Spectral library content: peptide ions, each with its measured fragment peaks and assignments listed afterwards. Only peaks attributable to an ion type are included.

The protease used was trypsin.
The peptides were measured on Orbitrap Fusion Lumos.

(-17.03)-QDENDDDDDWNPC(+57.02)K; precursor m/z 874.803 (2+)
[102.055,5] (imm(E)); [129.102,4] (y1-18); [130.086,3] (y1-17); [133.043,2] (imm(C(cam))); [147.112,6] (y1); [159.092,4] (imm(W)); [199.071,4] (a2); [209.055,2] (b2-18); [226.082,6] (EN-18 internal); [227.066,11] (b2)
[230.075,2] (ND internal); [230.097,9] (PC(+57.02)-28 internal); [231.061,3] (DD internal); [244.091,3] (EN internal); [258.090,26] (PC(+57.02) internal); [289.132,4] (y2-18); [290.116,2] (y2-17); [307.143,29] (y2); [328.114,2] (a3); [338.098,3] (b3-18)
[346.087,4] (DDD internal); [356.108,5] (b3); [386.184,4] (y3-18); [404.195,100] (y3); [452.141,2] (b4-18); [470.147,3] (b4); [500.227,4] (y4-18); [501.210,7] (y4-17); [518.237,17] (y4); [567.173,3] (b5-18)
[568.158,3] (b5-17); [585.177,11] (b5); [683.179,3] (b6-17); [704.313,7] (y5); [819.349,5] (y6); [934.374,4] (y7); [1049.399,6] (y8); [1164.419,8] (y9); [1231.356,2] (b10); [1279.444,3] (y10)
Confidence: firm, 99%

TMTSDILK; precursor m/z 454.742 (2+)
[104.053,9] (imm(M)); [129.102,13] (y1-18); [130.086,10] (y1-17); [147.113,18] (y1); [199.180,6] (IL-28 internal); [201.123,5] (DI-28 internal); [205.100,83] (a2); [227.175,4] (IL internal); [229.116,3] (DI internal); [233.095,15] (b2)
[242.186,4] (y2-18); [260.196,32] (y2); [286.103,10] (TSD-18 internal); [304.113,44] (TSD internal); [316.149,7] (SDI internal); [373.279,13] (y3); [417.197,27] (TSDI internal); [435.152,3] (MTSD internal); [488.308,8] (y4); [518.189,3] (b5-18)
[575.338,18] (y5); [631.275,2] (b6-18); [658.377,5] (y6-18); [676.386,100] (y6); [789.418,6] (y7-18); [807.424,11] (y7)
Confidence: firm, 99%

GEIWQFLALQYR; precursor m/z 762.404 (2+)
[101.071,2] (imm(Q)); [158.092,2] (y1-17); [159.076,5] (a2); [159.091,40] (imm(W)); [175.119,9] (y1); [185.128,1] (LA internal); [187.071,17] (b2); [242.149,2] (LQ internal); [261.159,2] (FL internal); [276.134,2] (QF internal)
[282.142,2] (b3-18); [300.154,13] (b3); [313.187,2] (ALQ internal); [315.144,17] (WQ internal); [321.154,3] (y2-17); [332.196,2] (FLA internal); [338.182,11] (y2); [389.218,1] (QFL internal); [428.228,3] (IWQ internal); [449.213,3] (y3-17)
[458.238,3] (a4); [462.212,4] (WQF internal); [466.239,16] (y3); [486.234,12] (b4); [562.298,2] (y4-17); [575.293,2] (IWQF internal); [579.324,23] (y4); [614.294,2] (b5); [633.329,2] (y5-17); [650.360,47] (y5)
[893.489,2] (y7-17); [910.512,100] (y7); [1021.544,25] (y8-17); [1038.570,76] (y8); [1207.621,3] (y9-17); [1224.649,37] (y9); [1337.735,3] (y10)
Confidence: firm, 99%

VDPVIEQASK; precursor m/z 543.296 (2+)
[129.102,8] (y1-18); [130.086,3] (y1-17); [147.112,6] (y1); [169.133,32] (PV-28 internal); [185.092,2] (DP-28 internal); [187.107,10] (a2); [197.128,21] (PV internal); [213.087,2] (DP internal); [215.102,10] (b2); [216.134,1] (y2-18)
[234.145,3] (y2); [243.133,1] (IE internal); [284.161,1] (a3); [305.181,3] (y3); [310.212,4] (PVI internal); [312.155,6] (b3); [371.192,2] (IEQ internal); [415.230,1] (y4-18); [433.239,6] (y4); [439.255,2] (PVIE internal)
[442.228,1] (IEQA internal); [493.760,1] (y9^2); [562.282,20] (y5); [567.314,2] (PVIEQ internal); [638.349,4] (PVIEQA internal); [657.354,2] (y6-18); [675.366,72] (y6); [774.434,28] (y7); [871.487,100] (y8); [986.505,4] (y9)
Confidence: firm, 99%

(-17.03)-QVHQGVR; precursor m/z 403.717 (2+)
[101.071,2] (imm(Q)); [110.071,100] (imm(H)); [112.086,3] (imm(R-17)); [158.092,11] (y1-17); [175.119,30] (y1); [183.112,17] (a2); [257.160,3] (y2-17); [266.123,6] (HQ internal); [274.187,3] (y2); [320.171,18] (a3)
[323.147,2] (HQG internal); [330.155,2] (b3-18); [331.208,47] (y3); [348.165,28] (b3); [365.191,11] (VHQ internal); [395.205,13] (p-17^2); [441.256,7] (y4-18); [442.240,23] (y4-17); [459.266,73] (y4); [476.225,7] (b4)
[533.248,5] (b5); [579.300,2] (y5-17); [596.325,66] (y5)
Confidence: firm, 99%